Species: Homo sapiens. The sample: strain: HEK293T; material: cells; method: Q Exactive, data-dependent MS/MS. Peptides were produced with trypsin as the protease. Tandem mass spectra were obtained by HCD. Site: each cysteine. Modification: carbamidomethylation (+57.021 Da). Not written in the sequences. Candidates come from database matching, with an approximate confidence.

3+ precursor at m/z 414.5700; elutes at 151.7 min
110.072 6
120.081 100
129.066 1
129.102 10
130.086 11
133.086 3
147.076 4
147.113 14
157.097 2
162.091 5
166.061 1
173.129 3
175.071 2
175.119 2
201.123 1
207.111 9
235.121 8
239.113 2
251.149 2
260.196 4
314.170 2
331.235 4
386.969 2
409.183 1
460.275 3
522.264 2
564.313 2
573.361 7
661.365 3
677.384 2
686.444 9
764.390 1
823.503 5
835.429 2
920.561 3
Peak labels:
- y1 +K, 147.113
- y2 +L, 260.196
- y3 +A, 331.235
- y4 +E, 460.275
- y5 +L, 573.361
- y6 +L, 686.444
- y7 +H, 823.503
- y8 +P, 920.561
- y1-18, 129.102
- y1-17, 130.086
- a2, 207.111
- int(SS-28), 147.076
- int(SS), 175.071
- int(HL), 251.149
- int(LEA), 314.170
- int(SSPH), 409.183
- int(PHLLEA), 661.365
- imm(H), 110.072
- imm(F), 120.081
Leading candidate: FSSPHLLEALK, high, 99%
Modified residues: none
Molecular formula: C58H92N14O16
Calculated monoisotopic mass: 1240.6816 Da
From protein: Centromere protein N (CENPN, Q96H22)
Residues: 297-307
Observed mass: 1240.688 Da
Stretches of unproven order: F1-S3